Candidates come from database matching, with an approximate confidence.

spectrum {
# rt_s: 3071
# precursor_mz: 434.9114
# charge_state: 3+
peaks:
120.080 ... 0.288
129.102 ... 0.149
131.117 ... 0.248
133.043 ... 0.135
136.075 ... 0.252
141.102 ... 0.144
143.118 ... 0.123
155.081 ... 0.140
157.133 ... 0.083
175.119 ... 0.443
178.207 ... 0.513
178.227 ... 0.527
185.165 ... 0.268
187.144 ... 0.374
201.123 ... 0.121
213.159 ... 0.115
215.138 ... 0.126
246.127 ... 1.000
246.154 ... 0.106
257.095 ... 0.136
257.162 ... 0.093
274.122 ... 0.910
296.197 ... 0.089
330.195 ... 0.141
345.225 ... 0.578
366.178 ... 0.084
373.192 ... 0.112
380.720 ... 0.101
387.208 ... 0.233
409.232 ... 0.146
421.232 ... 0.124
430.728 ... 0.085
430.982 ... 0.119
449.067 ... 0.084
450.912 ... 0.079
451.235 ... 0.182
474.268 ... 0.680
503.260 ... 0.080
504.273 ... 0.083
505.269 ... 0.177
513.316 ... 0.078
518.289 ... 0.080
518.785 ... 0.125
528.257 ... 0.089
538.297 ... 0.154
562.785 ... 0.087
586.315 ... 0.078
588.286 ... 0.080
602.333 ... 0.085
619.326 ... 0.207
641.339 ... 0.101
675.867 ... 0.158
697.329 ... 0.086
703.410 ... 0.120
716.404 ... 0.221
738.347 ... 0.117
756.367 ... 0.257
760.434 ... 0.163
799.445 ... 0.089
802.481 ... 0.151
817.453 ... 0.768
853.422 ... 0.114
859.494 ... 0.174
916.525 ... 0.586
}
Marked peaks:
133.043 → imm(C(cam))
175.119 → y1
185.165 → int IV-28
201.123 → int VT
213.159 → int IV
246.127 → a2
274.122 → b2
345.225 → y3
373.192 → int C[Carbamidomethyl]IV
387.208 → b3
409.232 → y6^2
474.268 → y4
586.315 → y9-18^2
716.404 → y5
799.445 → y6-18
817.453 → y6
916.525 → y7
Best candidate: IC[Carbamidomethyl]IVTK[GG]EGIR
Assignment confidence: 99%
Modifications: carbamidomethylation on C2 and a diglycine remnant of ubiquitin on K6
Formula: C55H99N17O17S
Share of listed intensity explained: 48%
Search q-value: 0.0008
Taxon: Homo sapiens
Neutral mass: 1301.712 Da

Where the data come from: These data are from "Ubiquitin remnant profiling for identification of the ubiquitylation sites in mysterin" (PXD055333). Species of origin: Homo sapiens. Experimental condition: strain: HEK293T; material: cells; genotype: mysterin RZ finger mutant (H4509A) overexpression; extract: K-ε-GG ubiquitin remnant peptide enrichment. Digest: trypsin. Spectra were acquired by HCD fragmentation; the instrument was Orbitrap Fusion Lumos.